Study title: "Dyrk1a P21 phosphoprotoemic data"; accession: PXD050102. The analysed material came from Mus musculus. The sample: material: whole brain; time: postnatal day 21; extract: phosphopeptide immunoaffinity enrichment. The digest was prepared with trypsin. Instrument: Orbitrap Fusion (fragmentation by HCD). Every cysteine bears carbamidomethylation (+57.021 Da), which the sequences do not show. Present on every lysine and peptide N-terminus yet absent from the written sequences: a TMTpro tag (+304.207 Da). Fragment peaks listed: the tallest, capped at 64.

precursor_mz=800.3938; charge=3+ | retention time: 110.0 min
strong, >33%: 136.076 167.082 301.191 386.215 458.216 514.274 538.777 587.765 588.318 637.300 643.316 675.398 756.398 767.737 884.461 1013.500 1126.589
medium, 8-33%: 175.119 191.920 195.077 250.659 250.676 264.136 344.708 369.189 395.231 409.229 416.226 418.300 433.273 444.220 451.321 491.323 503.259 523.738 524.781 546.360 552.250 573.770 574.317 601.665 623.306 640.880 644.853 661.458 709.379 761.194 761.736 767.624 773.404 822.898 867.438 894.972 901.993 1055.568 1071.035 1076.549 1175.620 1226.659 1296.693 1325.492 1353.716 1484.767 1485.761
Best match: RAS[+79.9663]SEMGAVLEQLEQPNR
Confidence in the match: 0.95
Not ruled out: RASS[+79.9663]EMGAVLEQLEQPNR, probability 0.05
Positional isomers that this scan does not fully resolve.
Chemical formula: C90[13C]7H165N28[15N]2O36PS
Cleavages seen: 12 of 17
Organism: Mus musculus
Neutral mass: 2398.160 Da
Order taken from the database: R1-E5, P16-N17
Ion assignments, taking the likeliest candidate:
* 767.737 = prec-H3PO4+++
* 1126.589 = y9+
* 1013.500 = y8+
* 884.461 = y7+
* 756.398 = y6+
* 386.215 = y3+
* 514.274 = y4+
* 643.316 = y5+
* 458.216 = b5++
* 301.191 = b3-H3PO4++
* 538.777 = b8-H3PO4++
* 637.300 = b9++
* 587.765 = b8++
* 588.318 = b9-H3PO4++
* 773.404 = b12-H3PO4++
* 175.119 = y1+
* 503.259 = b7-H3PO4++
* 1353.716 = y12+
* 552.250 = b7++
* 709.379 = b11-H3PO4++
* 369.189 = y3-NH3+
* 409.229 = b5-H3PO4++
* 1485.761 = y13+ iso1
* 523.738 = b6++
* 644.853 = b10-H3PO4++
* 1076.549 = b8-H3PO4+
* 867.438 = y7-NH3+
* 344.708 = b4-H3PO4++
* 1296.693 = y11+
* 1175.620 = b9-H3PO4+
* 1484.767 = y13+